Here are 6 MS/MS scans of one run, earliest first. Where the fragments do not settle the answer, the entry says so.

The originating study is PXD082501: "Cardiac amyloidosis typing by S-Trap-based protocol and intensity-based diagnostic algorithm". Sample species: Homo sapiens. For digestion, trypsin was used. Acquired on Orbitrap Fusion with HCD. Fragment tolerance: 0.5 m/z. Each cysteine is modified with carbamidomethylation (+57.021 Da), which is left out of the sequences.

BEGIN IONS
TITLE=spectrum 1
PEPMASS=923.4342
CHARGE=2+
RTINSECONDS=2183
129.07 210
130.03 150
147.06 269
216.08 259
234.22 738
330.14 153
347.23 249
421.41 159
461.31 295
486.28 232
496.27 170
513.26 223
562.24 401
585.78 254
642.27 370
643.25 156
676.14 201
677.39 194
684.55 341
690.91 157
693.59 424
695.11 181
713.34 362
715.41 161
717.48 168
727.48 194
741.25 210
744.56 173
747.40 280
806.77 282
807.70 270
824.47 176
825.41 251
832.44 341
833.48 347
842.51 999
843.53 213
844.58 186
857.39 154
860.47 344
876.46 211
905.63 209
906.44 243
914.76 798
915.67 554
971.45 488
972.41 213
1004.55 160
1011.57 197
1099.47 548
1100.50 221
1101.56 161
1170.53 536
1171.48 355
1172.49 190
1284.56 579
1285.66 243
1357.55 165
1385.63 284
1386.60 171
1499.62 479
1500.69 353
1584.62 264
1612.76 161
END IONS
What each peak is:
129.07 y1-H2O
147.06 y1
216.08 y2-H2O
234.22 y2
347.23 y3
461.31 y4
486.28 b8(2+)
496.27 b4-NH3
513.26 b4
562.24 y5
585.78 b10(2+)
642.27 b5
643.25 b5 isotope
693.59 b12(2+)
713.34 b6
747.40 y7
824.47 b7-H2O
825.41 b7-NH3
842.51 b7
843.53 b7 isotope
857.39 y8-H2O
914.76 precursor-H2O(2+)
971.45 b8
972.41 b8 isotope
1004.55 y9
1099.47 b9
1100.50 b9 isotope
1170.53 b10
1171.48 b10 isotope
1284.56 b11
1285.66 b11 isotope
1385.63 b12
1386.60 b12 isotope
1499.62 b13
1500.69 b13 isotope
1612.76 b14
Peptide call: (+27.99)-RQAEEAEEQANTNLSK
Estimated confidence: 0.75
Not ruled out: none close

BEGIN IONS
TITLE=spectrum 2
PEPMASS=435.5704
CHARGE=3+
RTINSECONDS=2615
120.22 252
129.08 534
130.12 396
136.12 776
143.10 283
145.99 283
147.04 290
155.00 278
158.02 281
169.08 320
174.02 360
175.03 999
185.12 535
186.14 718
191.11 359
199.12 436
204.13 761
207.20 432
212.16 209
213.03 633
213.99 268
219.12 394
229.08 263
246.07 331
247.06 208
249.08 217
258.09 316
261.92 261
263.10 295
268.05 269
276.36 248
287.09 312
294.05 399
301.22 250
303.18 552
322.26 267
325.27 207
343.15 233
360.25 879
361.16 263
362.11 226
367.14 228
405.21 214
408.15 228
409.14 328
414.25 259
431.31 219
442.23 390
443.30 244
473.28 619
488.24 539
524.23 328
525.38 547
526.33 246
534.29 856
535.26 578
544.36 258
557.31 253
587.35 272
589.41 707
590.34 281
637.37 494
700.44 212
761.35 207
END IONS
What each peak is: none made
Peptide call: no reliable match

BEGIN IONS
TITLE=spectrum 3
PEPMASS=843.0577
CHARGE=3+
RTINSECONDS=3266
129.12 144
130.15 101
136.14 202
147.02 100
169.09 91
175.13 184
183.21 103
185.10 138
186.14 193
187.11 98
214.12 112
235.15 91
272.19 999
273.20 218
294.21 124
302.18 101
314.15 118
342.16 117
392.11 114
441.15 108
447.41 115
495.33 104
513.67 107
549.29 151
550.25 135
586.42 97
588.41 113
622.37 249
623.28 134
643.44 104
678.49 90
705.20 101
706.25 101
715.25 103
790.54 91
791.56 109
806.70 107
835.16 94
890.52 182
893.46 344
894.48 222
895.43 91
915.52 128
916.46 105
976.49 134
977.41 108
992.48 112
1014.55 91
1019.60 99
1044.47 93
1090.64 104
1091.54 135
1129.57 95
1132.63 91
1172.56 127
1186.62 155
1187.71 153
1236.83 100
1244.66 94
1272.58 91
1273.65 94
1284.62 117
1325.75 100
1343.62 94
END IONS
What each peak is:
175.13 y1
272.19 y2 or b3
447.41 y8(2+)
622.37 b13(2+)
678.49 y12(2+)
715.25 b7
806.70 y14(2+)
893.46 y8
894.48 y8 isotope
976.49 y9-H3PO4
1044.47 b11
1172.56 b12
1186.62 y11-H3PO4
1284.62 y11
Peptide call: VDGSNLEGGSQQAPLT(+79.97)PPNTPDPR
Estimated confidence: 0.98
Not ruled out: none close
Chemical formula: C102H164N31O42P; Share of listed intensity explained: 34%; Order not shown by the fragments: V1-E7, G8-S10, P14-T16, P17-P23

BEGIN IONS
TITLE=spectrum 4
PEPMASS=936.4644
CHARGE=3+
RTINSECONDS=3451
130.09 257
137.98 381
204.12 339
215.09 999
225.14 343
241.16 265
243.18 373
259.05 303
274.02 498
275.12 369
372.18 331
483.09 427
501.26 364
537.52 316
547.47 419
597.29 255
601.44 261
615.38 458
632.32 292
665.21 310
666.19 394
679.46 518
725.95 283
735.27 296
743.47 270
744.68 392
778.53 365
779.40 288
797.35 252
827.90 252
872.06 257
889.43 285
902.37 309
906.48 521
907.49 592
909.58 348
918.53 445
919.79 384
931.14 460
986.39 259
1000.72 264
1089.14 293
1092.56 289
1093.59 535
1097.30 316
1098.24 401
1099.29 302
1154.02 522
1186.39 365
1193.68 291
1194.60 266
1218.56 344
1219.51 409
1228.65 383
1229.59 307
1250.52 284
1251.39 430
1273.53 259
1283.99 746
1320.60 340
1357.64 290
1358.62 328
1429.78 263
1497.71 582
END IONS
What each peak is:
130.09 y1-NH3
215.09 a2
225.14 b2-H2O
243.18 b2
372.18 b3
501.26 b4
547.47 y9(2+)
679.46 b11(2+)
725.95 y14(2+)
743.47 b13(2+)
779.40 y6
889.43 y7-H2O
907.49 y7
986.39 b8
1093.59 y9
1154.02 y21(2+)
1194.60 y10
1218.56 y22(2+)
1228.65 b10
1229.59 b10 isotope
1357.64 b11
Peptide call: ELEEISERLEEAGGATSVQIEM(+15.99)N(+0.98)KK
Estimated confidence: 0.85
Not ruled out: none close
Chemical formula: C116H195N31O47S; Share of listed intensity explained: 35%; Order not shown by the fragments: E1-L2, I5-R8, L9-E10, A12-G13, G14-A15, S17-V18, I20-K25

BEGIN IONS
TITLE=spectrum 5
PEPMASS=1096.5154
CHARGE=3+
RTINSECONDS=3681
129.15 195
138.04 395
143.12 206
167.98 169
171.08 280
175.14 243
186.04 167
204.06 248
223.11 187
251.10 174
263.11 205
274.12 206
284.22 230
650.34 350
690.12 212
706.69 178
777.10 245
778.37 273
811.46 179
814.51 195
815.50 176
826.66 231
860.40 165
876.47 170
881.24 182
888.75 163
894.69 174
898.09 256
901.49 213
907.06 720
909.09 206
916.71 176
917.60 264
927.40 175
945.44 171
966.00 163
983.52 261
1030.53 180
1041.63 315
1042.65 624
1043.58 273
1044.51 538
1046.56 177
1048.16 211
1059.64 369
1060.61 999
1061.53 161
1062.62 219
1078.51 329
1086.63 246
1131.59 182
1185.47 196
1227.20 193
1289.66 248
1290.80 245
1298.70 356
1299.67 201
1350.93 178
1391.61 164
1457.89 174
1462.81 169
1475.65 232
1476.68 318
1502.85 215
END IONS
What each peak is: none made
Peptide call: unidentified

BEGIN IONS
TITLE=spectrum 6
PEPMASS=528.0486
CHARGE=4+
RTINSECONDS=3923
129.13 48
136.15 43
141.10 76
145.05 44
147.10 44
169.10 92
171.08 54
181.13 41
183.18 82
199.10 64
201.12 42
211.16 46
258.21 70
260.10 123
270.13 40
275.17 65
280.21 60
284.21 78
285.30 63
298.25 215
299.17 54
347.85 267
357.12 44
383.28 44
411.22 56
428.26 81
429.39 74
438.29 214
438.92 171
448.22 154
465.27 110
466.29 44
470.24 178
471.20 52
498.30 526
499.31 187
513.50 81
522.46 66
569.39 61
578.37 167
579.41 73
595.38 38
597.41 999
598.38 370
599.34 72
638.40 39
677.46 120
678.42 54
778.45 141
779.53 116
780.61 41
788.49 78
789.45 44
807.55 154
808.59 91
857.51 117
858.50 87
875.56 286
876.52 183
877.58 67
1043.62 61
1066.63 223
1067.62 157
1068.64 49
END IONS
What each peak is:
129.13 y1-H2O
147.10 y1
258.21 y2-NH3
270.13 b2
275.17 y2
347.85 b6(2+)
383.28 b3
438.29 y7(2+)
448.22 y3-NH3
465.27 y3
466.29 y3 isotope
498.30 b4
499.31 b4 isotope
513.50 y9-H2O(2+)
522.46 y9(2+)
569.39 a5
578.37 y4
597.41 b5
598.38 b5 isotope
677.46 y5
678.42 y5 isotope
778.45 y6
807.55 b7
808.59 b7 isotope
857.51 y7-H2O
875.56 y7
1043.62 y9
1066.63 b10
1067.62 b10 isotope
Peptide call: LRLDVPISGDPAPTVIW(+3.99)QK
Estimated confidence: 0.90
Not ruled out: none close
Chemical formula: C96H157N25O28; Share of listed intensity explained: 65%; Order not shown by the fragments: L1-R2, S8-D10, P11-A12